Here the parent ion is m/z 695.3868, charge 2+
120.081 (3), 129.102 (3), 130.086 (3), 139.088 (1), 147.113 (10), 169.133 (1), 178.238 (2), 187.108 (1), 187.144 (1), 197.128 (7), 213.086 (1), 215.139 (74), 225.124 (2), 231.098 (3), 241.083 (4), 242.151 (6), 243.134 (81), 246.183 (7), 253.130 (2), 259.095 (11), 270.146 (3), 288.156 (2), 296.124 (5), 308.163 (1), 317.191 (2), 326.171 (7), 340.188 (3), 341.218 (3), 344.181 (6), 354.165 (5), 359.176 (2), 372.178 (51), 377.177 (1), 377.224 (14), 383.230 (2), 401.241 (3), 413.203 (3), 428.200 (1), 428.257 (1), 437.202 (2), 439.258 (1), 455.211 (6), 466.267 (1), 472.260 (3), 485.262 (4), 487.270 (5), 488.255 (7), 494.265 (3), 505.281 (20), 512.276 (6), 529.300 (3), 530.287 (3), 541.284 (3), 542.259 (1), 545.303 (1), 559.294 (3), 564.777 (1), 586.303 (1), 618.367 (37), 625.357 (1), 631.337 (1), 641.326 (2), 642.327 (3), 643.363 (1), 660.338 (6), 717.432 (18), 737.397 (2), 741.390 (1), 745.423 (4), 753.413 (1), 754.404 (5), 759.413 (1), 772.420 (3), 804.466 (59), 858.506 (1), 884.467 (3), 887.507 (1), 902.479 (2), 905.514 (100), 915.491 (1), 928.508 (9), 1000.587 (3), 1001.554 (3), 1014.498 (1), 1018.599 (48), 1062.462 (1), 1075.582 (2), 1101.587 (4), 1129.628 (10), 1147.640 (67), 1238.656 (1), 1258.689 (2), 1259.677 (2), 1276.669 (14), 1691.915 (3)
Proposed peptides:
1. LEELTSVLQMVK 99%
Chemical formula: C61H108N14O20S
Calculated mass: 1388.7585 Da
Error: +0.4 ppm
Share of listed intensity explained: 81%
Cleavages seen: 10 of 11
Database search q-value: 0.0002
Precursor neutral mass: 1388.759 Da
Stretches of unproven order: L1-E2
Annotation: 129.102 -> y1-H2O; 130.086 -> y1-NH3; 147.113 -> y1; 187.108 -> int(SV); 215.139 -> a2; 225.124 -> b2-H2O; 231.098 -> int(EE-CO); 241.083 -> int(EE-H2O); 242.151 -> int(LQ); 243.134 -> b2; 246.183 -> y2; 259.095 -> int(EE); 270.146 -> int(TSV-H2O); 288.156 -> int(TSV); 341.218 -> int(VLQ); 344.181 -> a3; 354.165 -> b3-H2O; 359.176 -> int(QMV); 372.178 -> b3; 377.224 -> y3; 401.241 -> int(LTSV); 472.260 -> int(VLQM); 485.262 -> b4; 487.270 -> y4-H2O; 488.255 -> y4-NH3; 505.281 -> y4; 586.303 -> b5; 618.367 -> y5; 717.432 -> y6; 754.404 -> b7-H2O; 804.466 -> y7; 887.507 -> y8-H2O; 905.514 -> y8; 1000.587 -> y9-H2O; 1018.599 -> y9; 1129.628 -> y10-H2O; 1147.640 -> y10

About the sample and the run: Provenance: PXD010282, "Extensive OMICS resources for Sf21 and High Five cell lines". Species listed for the study: Spodoptera frugiperda and Trichoplusia ni. Sample details: strain: High Five; material: cells; extract: tryptic peptides, high pH reversed-phase prefractionated; method: MaxQuant Andromeda peak list, HCD FTMS. Enzymatic digestion was performed using trypsin. Processing: isotope clusters collapsed and converted to charge 1; other peaks left as measured.